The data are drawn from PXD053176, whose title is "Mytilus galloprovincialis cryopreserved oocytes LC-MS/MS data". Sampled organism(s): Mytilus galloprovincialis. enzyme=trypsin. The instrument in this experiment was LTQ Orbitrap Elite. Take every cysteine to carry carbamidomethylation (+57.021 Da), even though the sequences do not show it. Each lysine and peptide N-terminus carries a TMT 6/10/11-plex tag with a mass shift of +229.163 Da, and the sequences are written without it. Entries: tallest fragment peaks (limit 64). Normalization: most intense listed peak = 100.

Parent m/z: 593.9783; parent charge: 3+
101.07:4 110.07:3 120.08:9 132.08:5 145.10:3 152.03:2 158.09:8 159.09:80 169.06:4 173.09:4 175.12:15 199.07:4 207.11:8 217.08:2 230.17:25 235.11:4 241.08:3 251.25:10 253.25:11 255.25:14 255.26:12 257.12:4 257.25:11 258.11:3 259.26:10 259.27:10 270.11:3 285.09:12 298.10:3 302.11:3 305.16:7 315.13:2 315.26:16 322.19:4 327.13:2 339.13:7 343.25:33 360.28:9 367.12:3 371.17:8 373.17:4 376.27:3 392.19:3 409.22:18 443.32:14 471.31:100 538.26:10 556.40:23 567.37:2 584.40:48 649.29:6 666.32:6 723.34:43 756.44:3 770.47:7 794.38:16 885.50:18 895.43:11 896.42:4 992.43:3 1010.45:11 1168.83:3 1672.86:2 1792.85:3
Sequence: LQIWDTAGQESFR
Reliability: 0.99
Could also be: n/a
Mods: only the fixed ones; Formula: C77[13C]4H123N20[15N]O24; Calculated mass: 1778.9154 Da; Mass error: -1.3 ppm; Share of listed intensity explained: 78%; Backbone bonds with an ion: 12 of 12; Order not fixed by the main ion series: none
Peak identities: 101.07 = Imm-Q, 120.08 = Imm-F, 145.10 = internal TA-CO, 158.09 = y1-NH3, 159.09 = Imm-W, 173.09 = internal TA, 175.12 = y1, 199.07 = internal DT-H2O, 207.11 = internal SF-CO, 217.08 = internal DT, 230.17 = tag ion, 235.11 = internal SF, 257.12 = internal AGQ, 258.11 = internal QE, 302.11 = internal WD, 305.16 = y2-NH3, 315.13 = internal GQE, 315.26 = a1, 322.19 = y2, 343.25 = b1, 392.19 = y3-NH3, 409.22 = y3, 443.32 = a2, 471.31 = b2, 538.26 = y4, 556.40 = a3, 567.37 = b3-NH3, 584.40 = b3, 649.29 = y5-NH3, 666.32 = y5, 723.34 = y6, 770.47 = b4, 794.38 = y7, 885.50 = b5, 895.43 = y8, 992.43 = y9-H2O, 1010.45 = y9